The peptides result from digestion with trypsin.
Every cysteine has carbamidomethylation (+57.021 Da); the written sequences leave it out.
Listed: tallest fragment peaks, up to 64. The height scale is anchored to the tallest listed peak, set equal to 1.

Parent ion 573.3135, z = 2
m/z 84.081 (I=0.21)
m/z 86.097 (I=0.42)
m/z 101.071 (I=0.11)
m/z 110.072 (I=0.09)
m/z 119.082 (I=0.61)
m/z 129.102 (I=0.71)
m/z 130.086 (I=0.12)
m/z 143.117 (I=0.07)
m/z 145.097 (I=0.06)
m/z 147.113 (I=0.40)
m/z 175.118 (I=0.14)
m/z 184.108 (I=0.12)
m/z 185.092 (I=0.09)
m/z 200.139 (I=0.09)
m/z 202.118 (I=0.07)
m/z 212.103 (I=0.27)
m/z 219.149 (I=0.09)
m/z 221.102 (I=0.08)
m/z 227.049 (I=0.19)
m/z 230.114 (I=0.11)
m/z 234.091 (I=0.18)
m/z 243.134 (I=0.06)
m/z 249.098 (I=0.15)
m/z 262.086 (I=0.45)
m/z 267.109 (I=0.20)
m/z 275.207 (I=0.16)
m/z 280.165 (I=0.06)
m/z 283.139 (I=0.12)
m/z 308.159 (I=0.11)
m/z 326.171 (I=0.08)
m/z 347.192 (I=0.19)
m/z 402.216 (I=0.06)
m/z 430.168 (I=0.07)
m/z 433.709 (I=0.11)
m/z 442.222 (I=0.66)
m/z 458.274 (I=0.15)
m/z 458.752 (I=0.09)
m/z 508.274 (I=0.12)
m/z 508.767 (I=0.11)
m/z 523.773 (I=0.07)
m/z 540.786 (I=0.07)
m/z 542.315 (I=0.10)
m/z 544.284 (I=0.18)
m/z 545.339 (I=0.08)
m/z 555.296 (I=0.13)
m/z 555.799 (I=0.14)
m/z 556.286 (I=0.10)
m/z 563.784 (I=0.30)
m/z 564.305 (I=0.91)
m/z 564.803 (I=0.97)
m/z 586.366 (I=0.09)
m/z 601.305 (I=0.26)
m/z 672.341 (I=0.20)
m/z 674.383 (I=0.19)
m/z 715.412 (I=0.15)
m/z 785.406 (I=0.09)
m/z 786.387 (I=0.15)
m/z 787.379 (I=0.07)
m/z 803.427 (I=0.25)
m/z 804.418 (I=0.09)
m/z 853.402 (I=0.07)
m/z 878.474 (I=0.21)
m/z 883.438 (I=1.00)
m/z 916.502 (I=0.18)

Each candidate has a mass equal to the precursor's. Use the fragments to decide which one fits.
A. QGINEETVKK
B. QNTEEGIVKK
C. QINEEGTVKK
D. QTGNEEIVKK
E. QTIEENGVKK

Best fit: E
The number of matched b and y ions is 2 for A, 2 for B, 2 for C, 5 for D and 9 for E.

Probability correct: 0.99
Peak identities: 147.11 -> y1 | 275.21 -> y2 | 545.34 -> y5 | 674.38 -> y6 | 803.43 -> y7 | 402.22 -> y7++ | 916.50 -> y8 | 458.75 -> y8++ | 230.11 -> b2 | 129.10 -> y1-H2O | 130.09 -> y1-NH3 | 785.41 -> y7-H2O | 786.39 -> y7-NH3 | 212.10 -> b2-H2O | 326.17 -> b3-NH3 | 853.40 -> b8-H2O | 101.07 -> a1 | 202.12 -> a2 | 564.31 -> parent-H2O++ | 564.80 -> parent-NH3++ | 84.08 -> imm(K-NH3) | 86.10 -> imm(L/I)
Apparently also in the isolation window: EHYEKPSVR/2 at m/z 572.79, with 175.12 -> y1 | 267.11 -> b2 | 430.17 -> b3 | 458.27 -> y4 | 586.37 -> y5 | 715.41 -> y6 | 878.47 -> y7